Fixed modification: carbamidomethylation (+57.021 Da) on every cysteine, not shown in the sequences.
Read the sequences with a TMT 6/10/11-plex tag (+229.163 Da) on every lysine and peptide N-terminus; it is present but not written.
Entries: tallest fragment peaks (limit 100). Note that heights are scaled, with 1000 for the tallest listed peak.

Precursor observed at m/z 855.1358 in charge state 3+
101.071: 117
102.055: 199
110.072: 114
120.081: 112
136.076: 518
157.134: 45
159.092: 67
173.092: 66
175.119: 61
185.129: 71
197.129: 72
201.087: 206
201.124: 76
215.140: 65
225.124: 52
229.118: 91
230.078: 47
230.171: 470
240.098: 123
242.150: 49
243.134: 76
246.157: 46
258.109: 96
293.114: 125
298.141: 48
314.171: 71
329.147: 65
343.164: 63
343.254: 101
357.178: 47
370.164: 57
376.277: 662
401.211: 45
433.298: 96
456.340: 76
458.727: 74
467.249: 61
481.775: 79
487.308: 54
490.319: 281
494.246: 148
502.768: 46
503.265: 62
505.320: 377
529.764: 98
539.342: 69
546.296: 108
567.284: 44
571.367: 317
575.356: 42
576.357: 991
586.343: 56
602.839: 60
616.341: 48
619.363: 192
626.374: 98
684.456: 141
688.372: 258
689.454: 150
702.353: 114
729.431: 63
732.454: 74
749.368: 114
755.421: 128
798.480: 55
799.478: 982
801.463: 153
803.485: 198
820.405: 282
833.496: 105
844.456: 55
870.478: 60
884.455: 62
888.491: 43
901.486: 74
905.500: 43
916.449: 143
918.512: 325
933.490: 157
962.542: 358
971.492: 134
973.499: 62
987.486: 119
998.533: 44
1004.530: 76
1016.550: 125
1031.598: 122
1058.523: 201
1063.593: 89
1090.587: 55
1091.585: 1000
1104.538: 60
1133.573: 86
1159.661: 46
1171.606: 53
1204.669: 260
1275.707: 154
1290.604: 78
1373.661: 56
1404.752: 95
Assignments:
- 376.28: y1 +K
- 505.32: y2 +E
- 576.36: y3 +A
- 803.49: y5 +NI
- 918.51: y6 +D
- 1031.60: y7 +L
- 1159.66: y8 +Q
- 343.25: b1 +L
- 456.34: b2 +L
- 571.37: b3 +D
- 684.46: b4 +L
- 799.48: b5 +D
- 962.54: b6 +Y
- 1091.59: b7 +E
- 1204.67: b8 +L
- 1275.71: b9 +A
- 1404.75: b10 +E
- 487.31: y2-H2O
- 901.49: y6-NH3
- 1063.59: a7
- 157.13: internal LA-CO
- 173.09: internal AE-CO
- 185.13: internal LA
- 201.09: internal AE
- 201.12: internal LD-CO
- 215.14: internal EL-CO
- 225.12: internal EL-H2O
- 229.12: internal LD
- 230.08: internal DN
- 240.10: internal EQ-H2O
- 242.15: internal QL
- 243.13: internal EL
- 258.11: internal EQ
- 293.11: internal YE
- 314.17: internal ELA
- 329.15: internal AEQ
- 343.16: internal LDN
- 357.18: internal QLD
- 101.07: immonium Q
- 102.06: immonium E
- 136.08: immonium Y
- 230.17: intact tag
First choice: LLDLDYELAEQLDNIAEK
Certainty: 99%
Modified residues: only the fixed ones
Elemental formula: C109[13C]8H189N23[15N]2O38
Error: +0.8 ppm
Share of listed intensity explained: 63%
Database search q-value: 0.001
Precursor neutral mass: 2562.386 Da
Residues whose order the peaks leave open: N14-I15

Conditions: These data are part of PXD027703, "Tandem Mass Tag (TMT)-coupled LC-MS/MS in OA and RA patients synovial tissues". The sample material stems from Homo sapiens. Sample details: run type: fraction series; material: synovial tissue; mixed groups: rheumatoid arthritis pools and osteoarthritis pools; extract: high pH reversed-phase peptide fraction. The protein sample was treated with trypsin for digestion. Spectra were acquired by HCD fragmentation; the instrument was Q Exactive.